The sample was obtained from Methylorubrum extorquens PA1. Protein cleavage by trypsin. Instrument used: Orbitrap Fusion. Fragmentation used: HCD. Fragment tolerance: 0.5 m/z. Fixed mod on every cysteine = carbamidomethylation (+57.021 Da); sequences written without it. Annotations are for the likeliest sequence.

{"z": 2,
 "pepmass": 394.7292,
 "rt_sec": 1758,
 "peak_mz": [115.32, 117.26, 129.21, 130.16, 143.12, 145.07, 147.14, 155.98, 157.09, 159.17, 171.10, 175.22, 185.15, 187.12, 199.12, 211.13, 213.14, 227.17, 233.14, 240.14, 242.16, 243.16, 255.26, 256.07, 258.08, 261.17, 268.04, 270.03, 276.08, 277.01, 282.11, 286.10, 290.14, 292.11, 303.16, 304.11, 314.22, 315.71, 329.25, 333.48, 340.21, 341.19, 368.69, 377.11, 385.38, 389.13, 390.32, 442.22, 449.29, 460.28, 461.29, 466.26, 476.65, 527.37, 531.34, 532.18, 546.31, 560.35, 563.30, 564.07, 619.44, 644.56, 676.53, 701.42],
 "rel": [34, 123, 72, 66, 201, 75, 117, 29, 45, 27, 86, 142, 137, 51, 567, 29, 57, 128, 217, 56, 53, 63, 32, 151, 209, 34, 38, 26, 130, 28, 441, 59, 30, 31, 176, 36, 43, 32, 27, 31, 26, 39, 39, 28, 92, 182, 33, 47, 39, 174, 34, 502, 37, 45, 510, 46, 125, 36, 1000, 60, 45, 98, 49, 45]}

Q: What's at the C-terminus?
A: It is lysine (K).

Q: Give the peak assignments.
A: 147.14 [y1 +K], 276.08 [y2 +E], 389.13 [y3 +L], 460.28 [y4 +A], 531.34 [y5 +A], 701.42 [y7 +GL], 145.07 [b2 +SG], 258.08 [b3 +L], 329.25 [b4 +A], 240.14 [b3-H2O], 390.32 [y3 M+1], 461.29 [y4 M+1], 532.18 [y5 M+1]

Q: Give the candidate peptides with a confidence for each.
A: SGLAALEK (high)

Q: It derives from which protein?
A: DUF1508 domain-containing protein (BK022_15025, A0A1S1P5Y1), residues 50 to 57.